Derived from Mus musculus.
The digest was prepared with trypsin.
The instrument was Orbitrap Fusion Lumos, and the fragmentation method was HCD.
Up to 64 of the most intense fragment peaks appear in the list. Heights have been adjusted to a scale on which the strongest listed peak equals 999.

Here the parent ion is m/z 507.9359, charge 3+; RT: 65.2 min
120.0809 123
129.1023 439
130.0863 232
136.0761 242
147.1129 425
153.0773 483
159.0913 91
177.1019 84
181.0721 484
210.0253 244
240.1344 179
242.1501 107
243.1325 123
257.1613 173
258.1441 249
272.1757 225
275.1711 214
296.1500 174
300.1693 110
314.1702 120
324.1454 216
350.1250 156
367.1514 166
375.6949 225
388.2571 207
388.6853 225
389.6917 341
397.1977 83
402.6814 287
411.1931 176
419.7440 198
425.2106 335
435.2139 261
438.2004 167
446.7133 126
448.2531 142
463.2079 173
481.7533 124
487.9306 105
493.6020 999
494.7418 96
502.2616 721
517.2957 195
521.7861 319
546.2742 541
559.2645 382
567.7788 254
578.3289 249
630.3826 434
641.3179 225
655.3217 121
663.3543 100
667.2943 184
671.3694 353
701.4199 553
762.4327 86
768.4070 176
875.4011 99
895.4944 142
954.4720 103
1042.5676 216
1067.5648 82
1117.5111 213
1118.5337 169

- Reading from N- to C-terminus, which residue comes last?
  Lysine (K)

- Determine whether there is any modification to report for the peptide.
  Yes, record carbamylation on the N-terminus.

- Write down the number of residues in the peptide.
  Peptide length = 12 residues.

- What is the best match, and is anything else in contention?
  (carb)-HWLFGHALEIQK
Conf.: probable, 85%
Next best: none of these [outside chance, 15%]

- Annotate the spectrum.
  - 502.2616: prec-NH3³⁺
- 701.4199: y(6)
- 181.0721: b(1)
- 153.0773: a(1)
- 129.1023: y(1)-H2O
- 630.3826: y(5)
- 147.1129: y(1)
- 671.3694: y(11)²⁺
- 521.7861: y(9)²⁺
- 567.7788: b(9)²⁺
- 578.3289: y(10)²⁺
- 258.1441: y(2)-NH3
- 130.0863: y(1)-NH3
- 272.1757: WL-CO internal
- 1042.5676: y(9)
- 275.1711: y(2)
- 388.2571: y(3)
- 419.7440: y(7)²⁺
- 517.2957: y(4)
- 411.1931: b(6)²⁺
- 257.1613: y(2)-H2O
- 367.1514: b(2)
- 895.4944: y(8)
- 448.2531: y(8)²⁺
- 446.7133: b(7)²⁺
- 243.1325: LE internal
- 120.0809: immonium F
- 314.1702: ALE internal
- 300.1693: WL internal
- 242.1501: IQ internal
- 159.0913: immonium W

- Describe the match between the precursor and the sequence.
  The computed m/z is 507.9369; the error is therefore -1.9 ppm.

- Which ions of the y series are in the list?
  y1, y2, y3, y4, y5, y6, y7, y8, y9, y10 and y11.